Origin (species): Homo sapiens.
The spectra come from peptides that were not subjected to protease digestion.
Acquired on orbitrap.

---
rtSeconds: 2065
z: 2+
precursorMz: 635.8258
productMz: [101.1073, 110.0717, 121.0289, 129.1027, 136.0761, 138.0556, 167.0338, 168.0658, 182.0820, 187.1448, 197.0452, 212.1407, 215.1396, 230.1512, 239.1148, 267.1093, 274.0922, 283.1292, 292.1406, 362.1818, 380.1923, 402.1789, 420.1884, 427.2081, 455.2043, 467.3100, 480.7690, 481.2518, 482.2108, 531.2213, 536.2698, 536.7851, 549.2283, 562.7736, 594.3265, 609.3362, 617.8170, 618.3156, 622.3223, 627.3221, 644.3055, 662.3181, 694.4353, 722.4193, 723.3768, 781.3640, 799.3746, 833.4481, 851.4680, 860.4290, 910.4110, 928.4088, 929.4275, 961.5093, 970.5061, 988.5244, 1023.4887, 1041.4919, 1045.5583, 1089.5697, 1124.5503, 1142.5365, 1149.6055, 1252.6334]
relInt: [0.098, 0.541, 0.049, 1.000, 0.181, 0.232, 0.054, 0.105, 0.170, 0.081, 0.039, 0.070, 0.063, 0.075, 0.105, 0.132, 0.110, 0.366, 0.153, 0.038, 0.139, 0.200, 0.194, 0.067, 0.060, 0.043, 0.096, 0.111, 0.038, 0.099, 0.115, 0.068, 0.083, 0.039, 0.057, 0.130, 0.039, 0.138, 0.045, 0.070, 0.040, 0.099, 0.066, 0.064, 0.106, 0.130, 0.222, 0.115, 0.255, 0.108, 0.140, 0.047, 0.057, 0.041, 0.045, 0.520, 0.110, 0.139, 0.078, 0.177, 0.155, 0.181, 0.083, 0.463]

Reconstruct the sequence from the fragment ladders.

The precursor's neutral mass is 1269.637 Da, given m/z 635.8258 and charge 2+.

y ions, from the C-terminus, starting at water plus a proton (19.018):
y1 182.0820: +163.0642 = Y
y2 283.1292: +101.0472 = T
y3 420.1884: +137.0592 = H
y4 549.2283: +129.0399 = E
y5 662.3181: +113.0898 = L/I
y6 799.3746: +137.0565 = H
y7 928.4088: +129.0342 = E
y8 1041.4919: +113.0831 = L/I
y9 1142.5365: +101.0446 = T
The whole peptide (MH+) lies 128.11 above the last y ion, matching K

b series, N-terminal residue first, counted from a proton (1.007):
b2 230.1512: +229.1439 = possibly K + T
b(n) 609.3362: +379.1850 = unidentified residues
b(n) 722.4193: +113.0831 = L/I
b(n) 851.4680: +129.0487 = E
b(n) 988.5244: +137.0564 = H
b(n) 1089.5697: +101.0453 = T
Whole peptide (MH+, less water) minus the last b ion: 163.06 = Y

The matching sequence is KTLEHLEHTY, which has a calculated mass of 1269.635 Da. Telling L from I takes more than these masses.

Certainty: near certain
What each peak is:
a1: 101.1073
imm. H: 110.0717
imm. Y: 136.0761
y1: 182.0820
internal TL-CO: 187.1448
b2-H2O: 212.1407
internal TL: 215.1396
b2: 230.1512
internal HT: 239.1148
internal EH: 267.1093
y2: 283.1292
internal LEH-H2O: 362.1818
internal LEH: 380.1923
y3-H2O: 402.1789
y3: 420.1884
y4-H2O: 531.2213
b9-NH3(2+): 536.7851
y4: 549.2283
y9-H2O(2+): 562.7736
b5: 609.3362
parent-NH3(2+): 627.3221
y5-H2O: 644.3055
y5: 662.3181
b6: 722.4193
y6-H2O: 781.3640
y6: 799.3746
b7-H2O: 833.4481
b7: 851.4680
y7-H2O: 910.4110
y7: 928.4088
b8-H2O: 970.5061
b8: 988.5244
y8-H2O: 1023.4887
y8: 1041.4919
b9: 1089.5697
y9-H2O: 1124.5503
y9: 1142.5365